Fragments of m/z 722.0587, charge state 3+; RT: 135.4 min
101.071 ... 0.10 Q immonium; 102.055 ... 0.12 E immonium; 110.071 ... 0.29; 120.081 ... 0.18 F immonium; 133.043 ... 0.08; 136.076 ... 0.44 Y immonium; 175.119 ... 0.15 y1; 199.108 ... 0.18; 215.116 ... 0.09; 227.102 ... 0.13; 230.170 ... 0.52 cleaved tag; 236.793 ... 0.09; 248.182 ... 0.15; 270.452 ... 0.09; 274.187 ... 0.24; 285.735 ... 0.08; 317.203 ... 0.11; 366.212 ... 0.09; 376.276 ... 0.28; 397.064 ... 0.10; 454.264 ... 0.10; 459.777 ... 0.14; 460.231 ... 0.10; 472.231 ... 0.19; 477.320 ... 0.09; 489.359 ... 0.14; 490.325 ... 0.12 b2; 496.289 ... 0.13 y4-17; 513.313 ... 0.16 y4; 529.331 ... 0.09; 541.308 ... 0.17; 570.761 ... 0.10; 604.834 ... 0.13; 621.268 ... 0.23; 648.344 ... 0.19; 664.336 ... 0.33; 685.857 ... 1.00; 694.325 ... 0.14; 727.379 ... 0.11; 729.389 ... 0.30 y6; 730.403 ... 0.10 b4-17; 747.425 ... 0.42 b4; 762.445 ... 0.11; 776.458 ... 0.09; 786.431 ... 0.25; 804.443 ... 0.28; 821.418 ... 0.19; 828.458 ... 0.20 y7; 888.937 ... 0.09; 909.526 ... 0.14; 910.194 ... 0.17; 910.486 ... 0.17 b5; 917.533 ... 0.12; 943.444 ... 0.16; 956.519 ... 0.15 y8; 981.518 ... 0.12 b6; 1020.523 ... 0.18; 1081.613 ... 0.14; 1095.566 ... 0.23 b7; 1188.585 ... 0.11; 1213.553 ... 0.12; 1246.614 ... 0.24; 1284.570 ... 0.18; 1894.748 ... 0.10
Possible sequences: {"(tmt)-LFQEYANLQVSEPQIR": "almost certain, 99%"}
PTMs: a TMT 6/10/11-plex tag on the N-terminus
Matched intensity: 31%
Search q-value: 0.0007
Order not fixed by the main ion series: L1-F2, Q3-E4, S11-E12, P13-I15

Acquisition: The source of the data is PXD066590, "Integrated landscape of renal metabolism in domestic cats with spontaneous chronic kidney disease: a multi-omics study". Sample from Felis catus. Sample conditions: material: kidney medulla. Protein digestion was performed with trypsin. Mass spectrometer used: Orbitrap Fusion Lumos.